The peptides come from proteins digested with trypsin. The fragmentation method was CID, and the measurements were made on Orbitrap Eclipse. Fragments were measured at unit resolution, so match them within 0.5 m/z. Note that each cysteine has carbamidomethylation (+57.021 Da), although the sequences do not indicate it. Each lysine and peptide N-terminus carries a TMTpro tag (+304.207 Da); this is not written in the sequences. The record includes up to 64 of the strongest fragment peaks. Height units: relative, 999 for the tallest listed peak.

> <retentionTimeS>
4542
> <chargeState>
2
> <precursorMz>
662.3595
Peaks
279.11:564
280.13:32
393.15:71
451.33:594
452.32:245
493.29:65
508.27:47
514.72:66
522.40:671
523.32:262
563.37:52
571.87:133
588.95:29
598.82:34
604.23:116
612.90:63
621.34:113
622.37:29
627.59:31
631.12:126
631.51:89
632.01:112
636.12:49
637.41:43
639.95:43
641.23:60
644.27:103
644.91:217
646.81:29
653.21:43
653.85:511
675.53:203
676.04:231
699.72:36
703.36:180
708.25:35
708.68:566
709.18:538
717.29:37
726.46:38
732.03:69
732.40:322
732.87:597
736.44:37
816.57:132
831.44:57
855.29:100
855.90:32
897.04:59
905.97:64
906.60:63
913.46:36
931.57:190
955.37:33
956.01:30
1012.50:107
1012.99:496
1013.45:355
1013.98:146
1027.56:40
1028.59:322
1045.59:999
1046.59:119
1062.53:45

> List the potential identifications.
1. TSPLLDNPY (99%)

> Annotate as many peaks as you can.
279.11,y2
393.15,y3
493.29,b2
508.27,y4
604.23,y5-NH3
621.34,y5
622.37,y5 iso1
653.85,p-H2O++
703.36,b4
717.29,y6-NH3
816.57,b5
831.44,y7
913.46,b6-H2O
931.57,b6
1027.56,b7-H2O
1028.59,b7-NH3
1045.59,b7
1046.59,b7 iso1

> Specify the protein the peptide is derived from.
S8 family serine peptidase (J4032_30315, A0ABY3WXF9), residues 881 to 889 (shared; other genes: 1).

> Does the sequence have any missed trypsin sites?
Missed sites: 0.